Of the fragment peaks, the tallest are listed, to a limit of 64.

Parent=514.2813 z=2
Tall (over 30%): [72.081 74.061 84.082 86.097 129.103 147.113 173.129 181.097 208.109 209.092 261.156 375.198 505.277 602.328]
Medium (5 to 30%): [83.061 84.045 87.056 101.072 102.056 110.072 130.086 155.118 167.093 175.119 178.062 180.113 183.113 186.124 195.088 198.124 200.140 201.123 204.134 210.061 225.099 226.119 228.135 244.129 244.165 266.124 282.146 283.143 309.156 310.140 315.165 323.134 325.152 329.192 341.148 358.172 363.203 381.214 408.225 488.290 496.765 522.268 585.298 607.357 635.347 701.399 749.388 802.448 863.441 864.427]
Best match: QPTVNLNNK - almost certain, 99%
Formula: C43H74N14O15; Monoisotopic mass: 1026.5458 Da; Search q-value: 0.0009; Neutral mass: 1026.548 Da; Stretches of unproven order: Q1-P2
Fragment matches: 129.10 (y1-H2O), 173.13 (int TV-CO), 505.28 (precursor-H2O++), 209.09 (b2-NH3), 84.08 (imm. K-NH3), 602.33 (y5), 208.11 (b2-H2O), 147.11 (y1), 74.06 (imm. T), 72.08 (imm. V), 86.10 (imm. L/I), 261.16 (y2), 375.20 (y3), 130.09 (y1-NH3), 802.45 (y7), 310.14 (b3-NH3), 522.27 (b5-H2O), 244.13 (y2-NH3), 228.14 (int NL), 226.12 (b2), 87.06 (imm. N), 488.29 (y4), 749.39 (b7-H2O), 635.35 (b6-H2O), 201.12 (int TV), 585.30 (y5-NH3), 358.17 (y3-NH3), 84.05 (imm. Q-NH3), 408.23 (b4-H2O), 200.14 (int NL-CO), 101.07 (a1), 309.16 (b3-H2O), 315.17 (int TVN), 701.40 (y6), 864.43 (b8-NH3), 183.11 (int TV-H2O), 863.44 (b8-H2O), 198.12 (a2)

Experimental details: Organisms in this study: Caenorhabditis elegans and Homo sapiens. Enzyme used for proteolysis: trypsin. The spectra come from Q Exactive HF, and fragmentation was by HCD.